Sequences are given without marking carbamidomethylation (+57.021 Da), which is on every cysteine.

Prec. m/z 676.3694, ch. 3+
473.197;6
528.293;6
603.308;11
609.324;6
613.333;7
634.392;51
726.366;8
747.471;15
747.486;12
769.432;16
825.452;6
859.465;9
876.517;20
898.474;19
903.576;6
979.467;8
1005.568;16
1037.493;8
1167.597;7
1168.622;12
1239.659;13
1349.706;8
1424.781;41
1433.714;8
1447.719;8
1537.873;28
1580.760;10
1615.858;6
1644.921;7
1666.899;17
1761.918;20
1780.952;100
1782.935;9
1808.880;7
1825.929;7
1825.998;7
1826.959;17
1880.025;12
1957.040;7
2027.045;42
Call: FVNEIGKAYEEIGFVALK (high)
Chemical formula: C96H147N21O27 | Calculated monoisotopic mass: 2026.0775 Da | Matched intensity: 63% | Cleavages seen: 11 of 17 | Order not shown by the fragments: G6-K7, G13-K18
Matched peaks:
  473.197 b4-NH3
  603.308 b5
  634.392 y6
  747.471 y7
  769.432 y14++
  825.452 y15-NH3++
  859.465 b8
  876.517 y8
  1005.568 y9
  1168.622 y10
  1239.659 y11
  1424.781 y13
  1433.714 b13-NH3
  1537.873 y14
  1580.760 b14-NH3
  1666.899 y15
  1780.952 y16
  1880.025 y17

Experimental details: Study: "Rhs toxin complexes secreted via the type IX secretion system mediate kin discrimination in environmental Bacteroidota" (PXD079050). Sample from Chryseobacterium nematophagum. The digesting enzyme was trypsin. Spectra were acquired on timsTOF HT.